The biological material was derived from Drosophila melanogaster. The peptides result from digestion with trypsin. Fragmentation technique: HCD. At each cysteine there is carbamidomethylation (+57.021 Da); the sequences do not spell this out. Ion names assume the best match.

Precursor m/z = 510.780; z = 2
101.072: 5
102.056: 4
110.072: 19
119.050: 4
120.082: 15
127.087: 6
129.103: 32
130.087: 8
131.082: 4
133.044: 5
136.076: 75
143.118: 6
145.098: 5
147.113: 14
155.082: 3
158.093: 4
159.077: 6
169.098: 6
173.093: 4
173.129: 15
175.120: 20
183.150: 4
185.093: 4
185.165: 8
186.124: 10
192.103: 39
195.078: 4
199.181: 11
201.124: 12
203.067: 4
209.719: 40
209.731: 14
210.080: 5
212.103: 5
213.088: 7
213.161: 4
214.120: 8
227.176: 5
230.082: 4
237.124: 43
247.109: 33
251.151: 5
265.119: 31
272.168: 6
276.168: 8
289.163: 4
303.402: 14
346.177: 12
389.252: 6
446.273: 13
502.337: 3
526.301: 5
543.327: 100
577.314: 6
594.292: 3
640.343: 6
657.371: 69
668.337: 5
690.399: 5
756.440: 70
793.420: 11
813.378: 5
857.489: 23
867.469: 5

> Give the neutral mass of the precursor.
1019.545 Da, the result of (m/z minus 1.00728) times 2.

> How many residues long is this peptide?
Peptide length = 9 residues.

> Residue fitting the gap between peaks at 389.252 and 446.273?
gap=57.021; residue=glycine (G); residue mass=57.021

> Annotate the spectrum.
175.12  y1
276.17  y2
389.25  y3
446.27  y4
543.33  y5
272.17  y5²⁺
657.37  y6
756.44  y7
857.49  y8
265.12  b2
158.09  y1-NH3
526.30  y5-NH3
640.34  y6-NH3
247.11  b2-H2O
346.18  b3-H2O
237.12  a2
127.09  internal PG-CO
155.08  internal PG
173.13  internal TV-CO
186.12  internal VN-CO
201.12  internal TV
212.10  internal NP
214.12  internal VN
136.08  Imm-Y

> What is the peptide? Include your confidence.
YTVNPGITR (0.99)

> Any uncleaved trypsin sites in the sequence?
None were missed.